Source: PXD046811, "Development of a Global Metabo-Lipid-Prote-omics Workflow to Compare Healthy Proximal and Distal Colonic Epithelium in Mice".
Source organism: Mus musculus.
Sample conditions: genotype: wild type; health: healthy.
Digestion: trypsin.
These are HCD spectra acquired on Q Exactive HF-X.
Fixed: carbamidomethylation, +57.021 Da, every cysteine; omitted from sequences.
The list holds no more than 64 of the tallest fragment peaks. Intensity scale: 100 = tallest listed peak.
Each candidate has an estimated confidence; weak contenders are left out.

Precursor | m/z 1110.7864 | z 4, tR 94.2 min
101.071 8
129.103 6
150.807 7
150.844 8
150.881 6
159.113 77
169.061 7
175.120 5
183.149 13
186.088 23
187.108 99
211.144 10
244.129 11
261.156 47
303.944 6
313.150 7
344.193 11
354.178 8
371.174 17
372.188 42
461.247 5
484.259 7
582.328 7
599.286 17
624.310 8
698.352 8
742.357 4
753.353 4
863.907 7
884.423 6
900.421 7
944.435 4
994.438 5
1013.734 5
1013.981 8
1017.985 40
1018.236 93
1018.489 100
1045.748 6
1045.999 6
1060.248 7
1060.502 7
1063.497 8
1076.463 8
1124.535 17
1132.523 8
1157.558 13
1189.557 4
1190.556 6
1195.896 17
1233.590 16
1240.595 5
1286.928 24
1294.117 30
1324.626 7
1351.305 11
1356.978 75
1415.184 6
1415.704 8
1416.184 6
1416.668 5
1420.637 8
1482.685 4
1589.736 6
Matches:
1. SVGQPLCLDVGENNQGGKPLILYTCHGLGGNQYFEYSAQR [99%]
PTMs: only the fixed ones
Molecular formula: C193H295N55O62S2
Error: +2.3 ppm
Share of listed intensity explained: 59%
Backbone bonds with an ion: 21 of 39
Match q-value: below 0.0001
Source protein: Polypeptide N-acetylgalactosaminyltransferase 3 (Galnt3, P70419)
Residues: 511-550
Taxon: Mus musculus
Order not fixed by the main ion series: S1-V2, G11-Q15, G16-K18, P19-I21, L22-Y23, T24-C25, G27-Q32, S37-Q39
Peak labels: 175.120 y1, 461.247 y4, 624.310 y5, 753.353 y6, 900.421 y7, 1063.497 y8, 1589.736 y14, 863.907 y15^2+, 994.438 y17^2+, 1132.523 y19^2+, 1294.117 y22^2+, 1415.184 y25^2+, 1124.535 y30^3+, 1157.558 y31^3+, 1195.896 y32^3+, 1233.590 y33^3+, 1286.928 y34^3+, 1324.626 y35^3+, 1356.978 y36^3+, 187.108 b2, 244.129 b3, 372.188 b4, 582.328 b6, 742.357 b7, 354.178 b4-H2O, 159.113 a2, 344.193 a4, 183.149 internal-PL-CO, 186.088 internal-GQ, 211.144 internal-PL, 371.174 internal-PLC, 484.259 internal-PLCL, 599.286 internal-PLCLD, 698.352 internal-PLCLDV, 101.071 immonium Q